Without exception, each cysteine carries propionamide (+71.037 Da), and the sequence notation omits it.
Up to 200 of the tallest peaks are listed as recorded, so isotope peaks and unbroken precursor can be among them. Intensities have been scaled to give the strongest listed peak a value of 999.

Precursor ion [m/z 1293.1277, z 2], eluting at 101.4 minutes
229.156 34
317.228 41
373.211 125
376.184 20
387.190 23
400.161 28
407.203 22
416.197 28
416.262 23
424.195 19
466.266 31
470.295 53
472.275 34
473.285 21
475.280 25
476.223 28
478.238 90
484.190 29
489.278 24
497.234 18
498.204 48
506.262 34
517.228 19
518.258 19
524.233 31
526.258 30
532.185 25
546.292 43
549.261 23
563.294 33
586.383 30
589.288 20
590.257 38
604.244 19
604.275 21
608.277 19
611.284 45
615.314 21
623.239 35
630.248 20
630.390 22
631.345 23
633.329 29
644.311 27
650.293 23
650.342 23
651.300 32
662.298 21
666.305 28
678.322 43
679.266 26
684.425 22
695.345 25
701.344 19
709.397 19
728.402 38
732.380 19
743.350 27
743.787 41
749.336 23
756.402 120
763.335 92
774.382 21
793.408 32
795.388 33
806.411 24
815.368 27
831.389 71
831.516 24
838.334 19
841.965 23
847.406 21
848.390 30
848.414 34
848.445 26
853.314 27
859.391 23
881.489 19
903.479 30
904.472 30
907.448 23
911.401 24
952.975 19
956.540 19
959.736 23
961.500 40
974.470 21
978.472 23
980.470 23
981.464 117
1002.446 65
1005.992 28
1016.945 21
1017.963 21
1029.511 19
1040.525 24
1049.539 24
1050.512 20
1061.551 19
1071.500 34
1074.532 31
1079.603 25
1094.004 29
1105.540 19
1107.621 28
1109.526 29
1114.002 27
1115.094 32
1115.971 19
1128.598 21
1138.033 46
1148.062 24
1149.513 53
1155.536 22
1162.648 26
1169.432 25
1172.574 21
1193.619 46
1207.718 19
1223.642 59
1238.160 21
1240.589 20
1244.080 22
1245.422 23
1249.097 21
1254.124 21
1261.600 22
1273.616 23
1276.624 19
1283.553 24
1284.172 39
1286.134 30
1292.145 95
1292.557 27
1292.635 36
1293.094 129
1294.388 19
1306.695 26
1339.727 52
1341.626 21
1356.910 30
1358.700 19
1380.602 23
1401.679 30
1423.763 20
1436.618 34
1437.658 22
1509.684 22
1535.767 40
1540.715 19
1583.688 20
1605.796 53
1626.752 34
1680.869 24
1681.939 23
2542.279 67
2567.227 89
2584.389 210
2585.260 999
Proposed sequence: GVSDFAWSLSNDILVSTSLDATMR, strong
Calculated monoisotopic mass: 2584.2479 Da
Precursor error: -2.7 ppm
Bonds covered: 8 of 23
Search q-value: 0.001
Taxon: Homo sapiens
Marked peaks: y3 (407.203), y4 (478.238), y9 (981.464), y11 (1193.619), y12 (1306.695), y14 (1535.767), y19^2 (1040.525), b7 (763.335), y15-NH3 (1605.796), y20-NH3^2 (1105.540), parent (2585.260)

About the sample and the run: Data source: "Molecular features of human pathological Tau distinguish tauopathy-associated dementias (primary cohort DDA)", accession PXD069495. Species sampled: Homo sapiens. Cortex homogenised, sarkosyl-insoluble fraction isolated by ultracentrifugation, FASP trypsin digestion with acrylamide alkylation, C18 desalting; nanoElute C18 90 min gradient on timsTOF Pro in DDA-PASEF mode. Sample details: material: cerebral cortex; clinical group: Alzheimer disease; extract: sarkosyl-insoluble fraction. Protein digestion was performed with trypsin. Instrument = timsTOF Pro.